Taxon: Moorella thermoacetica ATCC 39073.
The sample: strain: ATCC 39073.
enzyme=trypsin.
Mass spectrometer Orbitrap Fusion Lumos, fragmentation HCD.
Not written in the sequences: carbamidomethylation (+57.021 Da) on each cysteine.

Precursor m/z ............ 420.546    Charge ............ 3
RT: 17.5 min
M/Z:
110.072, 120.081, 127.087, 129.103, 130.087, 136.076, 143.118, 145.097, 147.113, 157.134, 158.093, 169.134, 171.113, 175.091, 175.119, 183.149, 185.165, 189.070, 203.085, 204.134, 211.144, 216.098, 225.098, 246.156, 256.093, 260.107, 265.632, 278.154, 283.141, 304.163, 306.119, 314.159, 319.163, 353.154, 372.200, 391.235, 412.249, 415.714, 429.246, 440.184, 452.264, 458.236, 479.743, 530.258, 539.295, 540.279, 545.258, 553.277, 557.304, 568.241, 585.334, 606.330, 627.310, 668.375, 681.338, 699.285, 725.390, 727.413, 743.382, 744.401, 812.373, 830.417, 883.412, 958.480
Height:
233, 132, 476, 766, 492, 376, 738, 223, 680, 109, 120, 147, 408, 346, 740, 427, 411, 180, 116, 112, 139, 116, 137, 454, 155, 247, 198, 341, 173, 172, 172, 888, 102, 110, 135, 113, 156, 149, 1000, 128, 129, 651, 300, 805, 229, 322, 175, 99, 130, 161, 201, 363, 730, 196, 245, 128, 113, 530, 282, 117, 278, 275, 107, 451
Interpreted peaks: y1 at 147.113, y2 at 278.154, y3 at 391.235, y5 at 606.330, y6 at 743.382, y6^2 at 372.200, y7 at 830.417, y7^2 at 415.714, y9 at 958.480, y9^2 at 479.743, y10^2 at 545.258, b2 at 171.113, y1-H2O at 129.103, y1-NH3 at 130.087, a2 at 143.118, internal-GAS at 216.098, internal-AMG at 260.107, internal-HSQ at 353.154, Imm-H at 110.072
Top hit: VAMGASHSQLMK [0.99]
PTMs: none | Molecular formula: C52H90N16O16S2 | Calculated mass: 1258.6162 Da | Explained intensity: 33% | Protein: Pyruvate:ferredoxin oxidoreductase (Moth_0064, Q2RMD6) | Location: 1044-1055 | Protein's organism: Moorella thermoacetica | Neutral mass: 1258.616 Da